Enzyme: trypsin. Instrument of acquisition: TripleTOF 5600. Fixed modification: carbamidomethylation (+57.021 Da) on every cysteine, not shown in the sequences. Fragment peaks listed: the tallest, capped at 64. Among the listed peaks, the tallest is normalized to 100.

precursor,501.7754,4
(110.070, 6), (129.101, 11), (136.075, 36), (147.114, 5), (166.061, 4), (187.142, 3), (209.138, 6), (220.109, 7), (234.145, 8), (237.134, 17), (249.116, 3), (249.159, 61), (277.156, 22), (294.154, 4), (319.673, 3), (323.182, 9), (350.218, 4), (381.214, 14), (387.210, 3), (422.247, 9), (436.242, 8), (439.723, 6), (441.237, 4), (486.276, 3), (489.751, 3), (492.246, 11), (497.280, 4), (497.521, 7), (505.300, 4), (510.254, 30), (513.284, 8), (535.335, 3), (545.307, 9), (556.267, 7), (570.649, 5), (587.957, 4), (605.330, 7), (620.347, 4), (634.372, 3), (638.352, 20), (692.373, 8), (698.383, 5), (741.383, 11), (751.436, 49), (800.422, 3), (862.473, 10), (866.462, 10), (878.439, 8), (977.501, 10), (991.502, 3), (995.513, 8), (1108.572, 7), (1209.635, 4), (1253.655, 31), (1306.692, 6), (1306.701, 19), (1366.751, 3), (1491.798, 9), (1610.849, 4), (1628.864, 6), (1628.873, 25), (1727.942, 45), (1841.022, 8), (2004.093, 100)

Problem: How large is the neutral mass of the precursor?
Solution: It is 2003.072 Da, since (m/z − 1.00728) × 4 gives that value.

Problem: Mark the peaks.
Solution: 147.11 y1 +K, 234.15 y2 +S, 381.21 y3 +F, 510.25 y4 +E, 638.35 y5 +K, 319.67 y5^2, 751.44 y6 +L, 866.46 y7 +D, 995.51 y8 +E, 1108.57 y9 +L, 1209.64 y10 +T, 605.33 y10^2, 1306.69 y11 +P, 436.24 y11^3, 1491.80 y13 +GK, 1628.86 y14 +H, 1727.94 y15 +V, 1841.02 y16 +I, 277.16 b2 +YI, 513.28 b4 +VH, 505.30 b9^2, 1253.66 b11 +ED, 1366.75 b12 +L, 129.10 y1-18, 492.25 y4-18, 620.35 y5-18, 977.50 y8-18, 489.75 y8-17^2, 1610.85 y14-18, 249.16 a2, 497.28 precursor-18^4, 497.52 precursor-17^4, 2004.09 precursor, 237.13 VH internal, 294.15 VHG internal, 323.18 HGK internal, 350.22 IVH internal, 441.24 PTLE internal, 110.07 Imm-H, 136.08 Imm-Y

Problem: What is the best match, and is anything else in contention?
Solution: YIVHGKPTLEDLKEFSK
Confidence in the match: 99%

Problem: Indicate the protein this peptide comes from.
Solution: Hyaluronidase (SPAM1, A0A8D0XRK2), residues 415 to 431.

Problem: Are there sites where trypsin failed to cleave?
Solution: 1, after K13.

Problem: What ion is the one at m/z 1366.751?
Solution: The peak at m/z 1366.751 is the ion b12, which here means the first 12 residues (YIVHGKPTLEDL), charge 1+.